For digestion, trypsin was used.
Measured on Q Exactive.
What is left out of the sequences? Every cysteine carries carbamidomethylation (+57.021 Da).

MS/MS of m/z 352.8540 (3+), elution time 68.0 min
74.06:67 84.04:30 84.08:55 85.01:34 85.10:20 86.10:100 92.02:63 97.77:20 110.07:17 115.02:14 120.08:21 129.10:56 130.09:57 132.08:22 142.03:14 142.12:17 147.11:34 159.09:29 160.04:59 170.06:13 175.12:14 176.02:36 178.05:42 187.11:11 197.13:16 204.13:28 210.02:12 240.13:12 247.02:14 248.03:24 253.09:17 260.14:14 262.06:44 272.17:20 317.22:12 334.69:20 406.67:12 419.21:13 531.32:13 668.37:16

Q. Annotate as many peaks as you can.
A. 147.11 y1, 74.06 y1^2+, 204.13 y2, 317.22 y3, 531.32 y5, 668.37 y6, 334.69 y6^2+, 129.10 y1-18, 130.09 y1-17, 187.11 y2-17, 419.21 y7-17^2+, 84.08 Imm-K-17, 86.10 Imm-L/I, 110.07 Imm-H, 159.09 Imm-W

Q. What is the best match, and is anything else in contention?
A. TTWHDVIGK
Certainty: 0.99
Runners-up: n/a

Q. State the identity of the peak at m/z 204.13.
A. At m/z 204.13 the ion is y2, which denotes the last 2 residues (GK), charge 1+.

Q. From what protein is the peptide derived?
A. Uncharacterized protein (C24_LOCUS15404, A0A5S9XJW3), residues 53 to 61 (shared; other genes: 3).

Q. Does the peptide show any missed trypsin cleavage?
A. None present.